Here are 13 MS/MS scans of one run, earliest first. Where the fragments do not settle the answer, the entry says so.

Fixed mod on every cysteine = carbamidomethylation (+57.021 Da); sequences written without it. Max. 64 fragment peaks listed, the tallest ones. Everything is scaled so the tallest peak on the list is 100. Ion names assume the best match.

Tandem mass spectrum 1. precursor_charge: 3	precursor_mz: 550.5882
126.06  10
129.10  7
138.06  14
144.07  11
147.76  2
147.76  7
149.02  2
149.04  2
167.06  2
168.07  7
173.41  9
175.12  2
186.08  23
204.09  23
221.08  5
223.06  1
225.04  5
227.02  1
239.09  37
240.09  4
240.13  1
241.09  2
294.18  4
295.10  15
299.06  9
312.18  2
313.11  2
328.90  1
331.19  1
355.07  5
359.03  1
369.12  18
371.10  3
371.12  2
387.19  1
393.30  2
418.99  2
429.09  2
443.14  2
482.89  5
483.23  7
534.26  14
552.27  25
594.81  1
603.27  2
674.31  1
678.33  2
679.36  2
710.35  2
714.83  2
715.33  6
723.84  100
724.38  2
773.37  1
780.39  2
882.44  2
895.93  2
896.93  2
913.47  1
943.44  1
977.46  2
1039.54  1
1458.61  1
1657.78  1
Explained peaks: none
Peptide: not identified

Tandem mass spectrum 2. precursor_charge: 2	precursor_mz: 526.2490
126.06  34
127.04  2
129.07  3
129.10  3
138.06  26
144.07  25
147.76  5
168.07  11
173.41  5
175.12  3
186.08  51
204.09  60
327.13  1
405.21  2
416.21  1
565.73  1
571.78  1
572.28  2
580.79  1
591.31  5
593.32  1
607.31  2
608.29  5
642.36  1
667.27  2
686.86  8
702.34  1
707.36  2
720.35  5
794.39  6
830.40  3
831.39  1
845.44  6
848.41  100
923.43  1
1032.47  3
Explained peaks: 175.12 (y1), 405.21 (y3), 591.31 (y5), 720.35 (y6), 129.07 (b2), 702.34 (y6-H2O), 327.13 (b4-H2O), 138.06 (HexNAc fragment oxonium), 144.07 (HexNAc fragment oxonium), 168.07 (HexNAc-2H2O oxonium), 186.08 (HexNAc-H2O oxonium), 204.09 (HexNAc oxonium), 848.41 (Y0)
Peptide: GAESVTER, carrying O-linked sugar of composition HexNAc1 (+203.079 Da) at an undetermined site (strong)

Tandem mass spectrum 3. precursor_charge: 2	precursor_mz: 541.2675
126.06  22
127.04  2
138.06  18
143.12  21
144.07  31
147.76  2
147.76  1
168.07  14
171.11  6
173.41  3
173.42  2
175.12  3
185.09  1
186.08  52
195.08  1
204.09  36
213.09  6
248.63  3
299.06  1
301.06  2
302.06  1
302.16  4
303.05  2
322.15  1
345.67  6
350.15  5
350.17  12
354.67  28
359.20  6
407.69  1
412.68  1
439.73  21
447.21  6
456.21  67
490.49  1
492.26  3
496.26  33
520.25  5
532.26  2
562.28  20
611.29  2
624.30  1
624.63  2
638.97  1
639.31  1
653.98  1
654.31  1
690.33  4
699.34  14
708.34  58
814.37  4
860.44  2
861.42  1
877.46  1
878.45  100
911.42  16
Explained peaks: 175.12 (y1), 359.20 (y3), 496.26 (y4), 248.63 (y4^2), 611.29 (y5), 708.34 (y6), 354.67 (y6^2), 171.11 (b2), 520.25 (b5), 690.33 (y6-H2O), 345.67 (y6-H2O^2), 143.12 (a2), 492.26 (a5), 138.06 (HexNAc fragment oxonium), 144.07 (HexNAc fragment oxonium), 168.07 (HexNAc-2H2O oxonium), 186.08 (HexNAc-H2O oxonium), 204.09 (HexNAc oxonium), 439.73 (Y0^2), 878.45 (Y0), 185.09 (int. PS), 213.09 (int. PD), 322.15 (int. HPS), 350.15 (int. PDH)
Peptide: GLPDHPS(+203.08)R (strong)
Chemical formula: C45H72N14O17
Precursor mass error: +0.4 ppm
Protein: Hypoxia-inducible lipid droplet-associated protein (HILPDA, Q9Y5L2)
Position in protein: 54-61
Protein's organism: Homo sapiens

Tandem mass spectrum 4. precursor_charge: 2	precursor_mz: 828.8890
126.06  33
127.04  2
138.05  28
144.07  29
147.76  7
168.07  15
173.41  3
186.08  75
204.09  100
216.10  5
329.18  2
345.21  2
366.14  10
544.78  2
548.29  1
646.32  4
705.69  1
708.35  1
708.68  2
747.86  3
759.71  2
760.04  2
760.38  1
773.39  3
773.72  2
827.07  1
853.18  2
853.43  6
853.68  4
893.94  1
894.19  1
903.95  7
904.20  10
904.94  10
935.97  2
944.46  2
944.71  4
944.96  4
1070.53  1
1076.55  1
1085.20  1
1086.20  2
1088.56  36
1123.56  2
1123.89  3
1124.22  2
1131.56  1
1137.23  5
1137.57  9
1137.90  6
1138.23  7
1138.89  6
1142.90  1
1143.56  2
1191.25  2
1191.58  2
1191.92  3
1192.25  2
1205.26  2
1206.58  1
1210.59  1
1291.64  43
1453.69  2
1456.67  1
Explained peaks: none
Peptide: none found

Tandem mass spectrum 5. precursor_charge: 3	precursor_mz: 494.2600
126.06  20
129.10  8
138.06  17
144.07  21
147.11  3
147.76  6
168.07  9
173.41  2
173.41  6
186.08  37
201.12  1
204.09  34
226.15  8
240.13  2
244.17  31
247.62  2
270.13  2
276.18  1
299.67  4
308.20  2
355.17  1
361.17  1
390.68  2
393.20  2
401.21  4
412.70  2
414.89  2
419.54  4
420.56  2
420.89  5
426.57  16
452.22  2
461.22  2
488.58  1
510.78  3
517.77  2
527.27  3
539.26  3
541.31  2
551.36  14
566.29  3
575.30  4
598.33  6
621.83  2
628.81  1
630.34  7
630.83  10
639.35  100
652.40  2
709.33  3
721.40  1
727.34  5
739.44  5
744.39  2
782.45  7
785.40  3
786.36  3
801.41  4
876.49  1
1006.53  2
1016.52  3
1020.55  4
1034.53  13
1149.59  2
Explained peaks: 147.11 (y1), 244.17 (y2), 551.36 (y5), 276.18 (y5^2), 652.40 (y6), 739.44 (y7), 876.49 (y8), 1020.55 (y10), 510.78 (y10^2), 1149.59 (y11), 575.30 (y11^2), 539.26 (b5), 270.13 (b5^2), 727.34 (b7), 412.70 (b8^2), 461.22 (b9^2), 1034.53 (b10), 517.77 (b10^2), 566.29 (b11^2), 129.10 (y1-H2O), 226.15 (y2-H2O), 240.13 (b2-H2O), 709.33 (b7-H2O), 355.17 (b7-H2O^2), 452.22 (b9-H2O^2), 1016.52 (b10-H2O), 1006.53 (a10), 138.06 (HexNAc fragment oxonium), 144.07 (HexNAc fragment oxonium), 168.07 (HexNAc-2H2O oxonium), 186.08 (HexNAc-H2O oxonium), 204.09 (HexNAc oxonium), 426.57 (Y0^3), 639.35 (Y0^2), 308.20 (int. PPL)
Peptide: KESGHSTPPLPK + O-linked sugar of composition HexNAc1 (+203.079 Da) (site open) (strong)

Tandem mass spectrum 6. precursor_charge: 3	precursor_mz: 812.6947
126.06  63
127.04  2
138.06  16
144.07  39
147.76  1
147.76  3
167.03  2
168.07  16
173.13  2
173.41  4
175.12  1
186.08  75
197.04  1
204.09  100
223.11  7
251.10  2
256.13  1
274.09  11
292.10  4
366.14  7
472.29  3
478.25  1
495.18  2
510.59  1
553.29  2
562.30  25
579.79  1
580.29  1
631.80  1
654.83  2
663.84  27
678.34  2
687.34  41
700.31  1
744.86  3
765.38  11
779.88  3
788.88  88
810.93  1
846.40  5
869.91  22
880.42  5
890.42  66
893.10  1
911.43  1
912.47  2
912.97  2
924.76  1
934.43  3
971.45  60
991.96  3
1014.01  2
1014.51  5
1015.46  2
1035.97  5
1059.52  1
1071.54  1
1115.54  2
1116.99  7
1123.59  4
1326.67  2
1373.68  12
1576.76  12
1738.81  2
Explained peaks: 175.12 (y1), 472.29 (y4), 478.25 (y9^2), 1123.59 (y11), 562.30 (y11^2), 251.10 (b2), 700.31 (b7), 553.29 (y11-H2O^2), 223.11 (a2), 138.06 (HexNAc fragment oxonium), 144.07 (HexNAc fragment oxonium), 168.07 (HexNAc-2H2O oxonium), 186.08 (HexNAc-H2O oxonium), 204.09 (HexNAc oxonium), 274.09 (NeuAc-H2O oxonium), 292.10 (NeuAc oxonium), 366.14 (HexHexNAc oxonium), 687.34 (Y0^2), 788.88 (Y1^2), 1373.68 (Y0), 1576.76 (Y1), 256.13 (int. PAS)
Peptide: SYPASGHTTPLSR plus O-linked sugar of composition HexNAc3Hex1NeuAc1 (+1062.386 Da), site not determined (strong)

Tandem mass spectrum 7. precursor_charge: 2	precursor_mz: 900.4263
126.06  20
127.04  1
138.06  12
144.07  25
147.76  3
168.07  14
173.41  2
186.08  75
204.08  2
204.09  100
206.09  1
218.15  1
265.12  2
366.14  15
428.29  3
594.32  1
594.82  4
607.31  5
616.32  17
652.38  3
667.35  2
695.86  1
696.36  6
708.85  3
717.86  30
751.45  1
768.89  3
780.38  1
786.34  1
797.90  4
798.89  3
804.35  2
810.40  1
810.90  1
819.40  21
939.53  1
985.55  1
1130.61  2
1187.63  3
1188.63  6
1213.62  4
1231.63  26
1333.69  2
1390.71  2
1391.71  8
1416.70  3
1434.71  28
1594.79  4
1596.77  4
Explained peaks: 218.15 (y2), 428.29 (y4), 652.38 (y6), 751.45 (y7), 939.53 (y9), 804.35 (b7), 786.34 (b7-H2O), 265.12 (a2), 138.06 (HexNAc fragment oxonium), 144.07 (HexNAc fragment oxonium), 168.07 (HexNAc-2H2O oxonium), 186.08 (HexNAc-H2O oxonium), 204.09 (HexNAc oxonium), 366.14 (HexHexNAc oxonium), 616.32 (Y0^2), 717.86 (Y1^2), 1231.63 (Y0), 1434.71 (Y1)
Peptide: EYSTVSHPIAK, carrying O-linked sugar of composition HexNAc2Hex1 (+568.212 Da) at an undetermined site (strong)

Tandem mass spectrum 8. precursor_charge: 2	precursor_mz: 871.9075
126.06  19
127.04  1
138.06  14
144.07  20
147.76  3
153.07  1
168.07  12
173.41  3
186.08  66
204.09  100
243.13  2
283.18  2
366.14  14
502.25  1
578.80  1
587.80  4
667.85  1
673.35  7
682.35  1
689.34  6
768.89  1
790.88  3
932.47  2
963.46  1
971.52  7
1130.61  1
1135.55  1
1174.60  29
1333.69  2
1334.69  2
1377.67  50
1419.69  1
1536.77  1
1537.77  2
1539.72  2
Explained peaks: none
Peptide: not identified

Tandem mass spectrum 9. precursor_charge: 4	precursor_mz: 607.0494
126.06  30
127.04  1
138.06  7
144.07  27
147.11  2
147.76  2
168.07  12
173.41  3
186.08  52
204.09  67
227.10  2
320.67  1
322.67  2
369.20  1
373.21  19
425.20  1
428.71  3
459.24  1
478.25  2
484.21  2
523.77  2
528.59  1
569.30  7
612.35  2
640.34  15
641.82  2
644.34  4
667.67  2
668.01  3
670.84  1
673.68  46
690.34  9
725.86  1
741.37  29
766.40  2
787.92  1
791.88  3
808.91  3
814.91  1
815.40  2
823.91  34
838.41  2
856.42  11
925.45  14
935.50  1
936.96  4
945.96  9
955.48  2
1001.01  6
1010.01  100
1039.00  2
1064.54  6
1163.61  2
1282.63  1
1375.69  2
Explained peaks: 147.11 (y1), 373.21 (y3), 644.34 (y5), 322.67 (y5^2), 856.42 (y7), 428.71 (y7^2), 955.48 (y8), 478.25 (y8^2), 1282.63 (y11), 641.82 (y11^2), 690.34 (y12^2), 725.86 (y13^2), 569.30 (b5), 640.34 (b6), 320.67 (b6^2), 369.20 (b7^2), 935.50 (b9), 1064.54 (b10), 1163.61 (b11), 1375.69 (b13), 766.40 (b14^2), 823.91 (b15^2), 936.96 (b17^2), 838.41 (y7-H2O), 459.24 (b9-H2O^2), 523.77 (b10-H2O^2), 814.91 (b15-H2O^2), 815.40 (b15-NH3^2), 612.35 (a6), 138.06 (HexNAc fragment oxonium), 144.07 (HexNAc fragment oxonium), 168.07 (HexNAc-2H2O oxonium), 186.08 (HexNAc-H2O oxonium), 204.09 (HexNAc oxonium), 673.68 (Y0^3), 741.37 (Y1^3), 1010.01 (Y0^2), 227.10 (int. PE), 425.20 (int. PPTE), 484.21 (int. PDRD)
Peptide: RVPSEAPPTEVPDRDPEK + O-linked sugar of composition HexNAc2 (+406.159 Da) (site open) (strong)

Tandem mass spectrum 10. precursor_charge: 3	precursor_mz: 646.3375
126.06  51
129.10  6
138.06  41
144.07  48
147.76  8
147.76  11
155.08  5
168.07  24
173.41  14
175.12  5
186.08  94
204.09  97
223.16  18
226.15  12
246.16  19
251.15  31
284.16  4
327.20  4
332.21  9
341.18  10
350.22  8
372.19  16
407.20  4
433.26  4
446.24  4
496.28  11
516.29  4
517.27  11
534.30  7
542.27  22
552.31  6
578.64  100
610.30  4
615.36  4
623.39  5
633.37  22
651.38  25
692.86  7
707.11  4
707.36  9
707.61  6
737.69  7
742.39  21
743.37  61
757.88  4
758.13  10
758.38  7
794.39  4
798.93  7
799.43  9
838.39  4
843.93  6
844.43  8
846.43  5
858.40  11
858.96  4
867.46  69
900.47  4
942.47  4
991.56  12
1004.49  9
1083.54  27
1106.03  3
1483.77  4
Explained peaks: 175.12 (y1), 246.16 (y2), 446.24 (y4), 517.27 (y5), 743.37 (y7), 372.19 (y7^2), 858.40 (y8), 1083.54 (y10), 542.27 (y10^2), 692.86 (y13^2), 1483.77 (y14), 742.39 (y14^2), 798.93 (y15^2), 251.15 (b2), 350.22 (b3), 552.31 (b5), 651.38 (b6), 991.56 (b9), 496.28 (b9^2), 332.21 (b3-H2O), 433.26 (b4-H2O), 534.30 (b5-H2O), 633.37 (b6-H2O), 223.16 (a2), 623.39 (a6), 138.06 (HexNAc fragment oxonium), 144.07 (HexNAc fragment oxonium), 168.07 (HexNAc-2H2O oxonium), 186.08 (HexNAc-H2O oxonium), 204.09 (HexNAc oxonium), 578.64 (Y0^3), 867.46 (Y0^2), 226.15 (int. PK), 341.18 (int. PKD), 799.43 (y15^2+i)
Peptide: HLVTTVPKDPEAAEAR + O-linked sugar of composition HexNAc1 (+203.079 Da) (site open) (strong)

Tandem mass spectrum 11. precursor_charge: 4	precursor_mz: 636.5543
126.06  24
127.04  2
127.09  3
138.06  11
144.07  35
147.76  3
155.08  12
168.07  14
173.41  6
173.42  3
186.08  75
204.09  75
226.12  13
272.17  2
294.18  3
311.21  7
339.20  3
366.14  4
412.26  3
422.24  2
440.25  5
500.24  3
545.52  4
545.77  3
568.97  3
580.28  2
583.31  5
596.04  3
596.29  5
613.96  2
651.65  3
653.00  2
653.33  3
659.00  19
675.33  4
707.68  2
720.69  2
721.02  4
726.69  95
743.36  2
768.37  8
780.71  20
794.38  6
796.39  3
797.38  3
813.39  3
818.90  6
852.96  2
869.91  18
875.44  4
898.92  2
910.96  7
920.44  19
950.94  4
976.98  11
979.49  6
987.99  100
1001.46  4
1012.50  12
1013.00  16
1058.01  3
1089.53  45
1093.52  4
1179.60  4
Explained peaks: none
Peptide: no confident match

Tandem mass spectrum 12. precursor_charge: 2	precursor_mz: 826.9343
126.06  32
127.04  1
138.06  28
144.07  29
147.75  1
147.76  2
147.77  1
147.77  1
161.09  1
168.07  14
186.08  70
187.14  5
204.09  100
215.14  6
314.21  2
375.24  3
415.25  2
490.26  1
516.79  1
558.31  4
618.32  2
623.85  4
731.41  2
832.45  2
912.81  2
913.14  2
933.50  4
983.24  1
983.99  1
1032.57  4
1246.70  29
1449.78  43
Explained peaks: 375.24 (y3), 490.26 (y4), 618.32 (y5), 731.41 (y6), 832.45 (y7), 933.50 (y8), 1032.57 (y9), 516.79 (y9^2), 215.14 (b2), 314.21 (b3), 415.25 (b4), 187.14 (a2), 138.06 (HexNAc fragment oxonium), 144.07 (HexNAc fragment oxonium), 168.07 (HexNAc-2H2O oxonium), 186.08 (HexNAc-H2O oxonium), 204.09 (HexNAc oxonium), 623.85 (Y0^2), 1246.70 (Y0), 1449.78 (Y1)
Peptide: TIVTTLQDSIR + O-linked sugar of composition HexNAc2 (+406.159 Da) (site open) (strong)

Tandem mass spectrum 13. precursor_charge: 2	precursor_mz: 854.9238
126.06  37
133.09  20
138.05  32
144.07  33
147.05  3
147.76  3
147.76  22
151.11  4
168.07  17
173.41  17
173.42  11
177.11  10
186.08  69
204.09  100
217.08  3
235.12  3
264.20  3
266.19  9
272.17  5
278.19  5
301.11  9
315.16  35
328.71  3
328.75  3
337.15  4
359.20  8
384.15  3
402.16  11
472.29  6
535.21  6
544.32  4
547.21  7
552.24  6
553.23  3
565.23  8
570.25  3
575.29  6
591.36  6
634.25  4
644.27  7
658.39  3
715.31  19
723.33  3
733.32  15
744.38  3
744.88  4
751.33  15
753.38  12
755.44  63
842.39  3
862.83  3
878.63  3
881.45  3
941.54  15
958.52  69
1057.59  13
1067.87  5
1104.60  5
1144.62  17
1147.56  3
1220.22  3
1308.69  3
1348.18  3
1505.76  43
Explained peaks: 272.17 (y2), 359.20 (y3), 472.29 (y4), 658.39 (y6), 755.44 (y7), 941.54 (y9), 1104.60 (y10), 301.11 (b4), 402.16 (b5), 565.23 (b6), 751.33 (b8), 1147.56 (b12), 384.15 (b5-H2O), 547.21 (b6-H2O), 634.25 (b7-H2O), 733.32 (b8-H2O), 723.33 (a8), 138.05 (HexNAc fragment oxonium), 144.07 (HexNAc fragment oxonium), 168.07 (HexNAc-2H2O oxonium), 186.08 (HexNAc-H2O oxonium), 204.09 (HexNAc oxonium), 753.38 (Y0^2), 1505.76 (Y0), 217.08 (int. DT)
Peptide: GGADTYSVPSVLSPR with O-linked sugar of composition HexNAc1 (+203.079 Da); the site is not settled (strong)

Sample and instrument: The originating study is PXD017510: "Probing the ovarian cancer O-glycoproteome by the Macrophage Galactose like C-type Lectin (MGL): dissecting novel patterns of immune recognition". The sample originates from Homo sapiens. The study probes the ovarian cancer O-glycoproteome for Tn-carrying glycopeptides that bind the dendritic cell lectin MGL, using lectin weak affinity chromatography with MGL or VVA on glycoengineered ovarian cancer cells (COSMC knockout SimpleCells) and tumor tissues. These runs are VVA-enriched glycopeptides from total cell lysate or secretome of two ovarian cancer cell lines. Sample details: strain: OVCAR-3; material: secretome (conditioned culture medium); genotype: COSMC knockout (SimpleCell); medium: RPMI 1640 with 10% fetal calf serum; health: ovarian cancer; extract: VVA lectin weak affinity chromatography Tn-glycopeptide enrichment. Digestion of the proteins employed trypsin. Acquisition: HCD on Orbitrap Fusion.